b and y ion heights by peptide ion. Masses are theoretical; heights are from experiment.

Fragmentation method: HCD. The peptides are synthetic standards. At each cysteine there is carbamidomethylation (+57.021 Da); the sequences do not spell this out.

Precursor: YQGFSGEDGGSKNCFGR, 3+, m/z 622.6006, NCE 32
```
175.12 (0.020) y1+
232.14 (0.030) y2+
292.13 (0.240) b2+
349.15 (0.080) b3+
379.21 (0.030) y3+
491.73 (0.140) y9++
539.24 (0.050) y4+
549.24 (0.110) y10++
613.76 (0.040) y11++
642.28 (0.220) y12++
653.28 (0.110) y5+
685.79 (0.440) y13++
759.33 (0.140) y14++
781.38 (0.030) y6+
787.84 (1.000) y15++
851.87 (0.040) y16++
868.41 (0.030) y7+
925.43 (0.040) y8+
982.45 (0.110) y9+
1097.48 (0.070) y10+
1283.54 (0.030) y12+
1370.58 (0.020) y13+
```

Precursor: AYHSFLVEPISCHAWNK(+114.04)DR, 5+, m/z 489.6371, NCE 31
```
175.12 (0.140) y1+
235.11 (0.030) b2+
290.15 (0.100) y2+
323.67 (0.050) y4++
360.18 (0.030) b6++
372.17 (0.130) b3+
416.71 (0.020) y5++
429.86 (0.030) y9+++
452.23 (0.050) y6++
459.20 (0.090) b4+
499.91 (0.590) y11+++
520.75 (0.260) y7++
532.28 (0.110) y3+
600.77 (0.160) y8++
606.27 (0.220) b5+
644.29 (1.000) y9++
646.33 (0.280) y4+
700.83 (0.460) y10++
719.35 (0.670) b6+
749.35 (0.230) y11++
818.42 (0.200) b7+
832.41 (0.340) y5+
903.44 (0.240) y6+
947.46 (0.030) b8+
1040.50 (0.070) y7+
```

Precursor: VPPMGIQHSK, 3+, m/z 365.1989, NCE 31
```
147.11 (0.150) y1+
186.11 (0.040) y3++
197.13 (0.230) b2+
234.14 (0.330) y2+
250.13 (0.010) y4++
335.19 (0.060) y6++
371.20 (0.570) y3+
400.71 (0.120) y7++
449.23 (0.850) y8++
482.24 (0.260) b5+
497.76 (0.230) y9++
499.26 (0.170) y4+
612.35 (0.080) y5+
669.37 (1.000) y6+
800.41 (0.800) y7+
897.46 (0.220) y8+
```

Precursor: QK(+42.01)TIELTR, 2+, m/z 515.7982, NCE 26
```
175.12 (0.090) y1+
276.17 (0.140) y2+
299.17 (0.140) b2+
389.25 (0.280) y3+
400.22 (0.030) b3+
451.77 (0.040) y7++
518.29 (0.570) y4+
631.38 (0.310) y5+
732.43 (1.000) y6+
902.53 (0.070) y7+
```